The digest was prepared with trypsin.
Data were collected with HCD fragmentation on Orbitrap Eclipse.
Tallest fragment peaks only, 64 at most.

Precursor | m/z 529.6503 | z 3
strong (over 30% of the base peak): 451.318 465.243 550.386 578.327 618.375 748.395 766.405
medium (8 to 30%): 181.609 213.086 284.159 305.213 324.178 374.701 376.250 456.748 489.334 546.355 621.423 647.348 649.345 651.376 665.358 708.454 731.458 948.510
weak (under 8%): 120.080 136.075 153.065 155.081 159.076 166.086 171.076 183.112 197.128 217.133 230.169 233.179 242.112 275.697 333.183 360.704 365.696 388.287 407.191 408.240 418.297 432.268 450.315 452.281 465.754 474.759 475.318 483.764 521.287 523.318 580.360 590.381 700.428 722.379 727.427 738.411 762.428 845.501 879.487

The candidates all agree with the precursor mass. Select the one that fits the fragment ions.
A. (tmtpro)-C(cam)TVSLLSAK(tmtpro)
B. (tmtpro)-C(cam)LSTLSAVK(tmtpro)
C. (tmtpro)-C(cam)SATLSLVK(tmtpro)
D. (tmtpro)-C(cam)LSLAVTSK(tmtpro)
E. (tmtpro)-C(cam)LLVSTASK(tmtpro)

B, peptide (tmtpro)-C(cam)LSTLSAVK(tmtpro). Series b and y, matched ions: 3 for A, 10 for B, 4 for C, 4 for D and 3 for E.

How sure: very strong, 99%
Peak labels: 451.318 -> y1 | 550.386 -> y2 | 275.697 -> y2^2+ | 621.423 -> y3 | 708.454 -> y4 | 465.243 -> b1 | 578.327 -> b2 | 665.358 -> b3 | 766.405 -> b4 | 879.487 -> b5 | 647.348 -> b3-H2O | 748.395 -> b4-H2O | 948.510 -> b6-H2O | 738.411 -> a4 | 159.076 -> int SA | 305.213 -> intact tag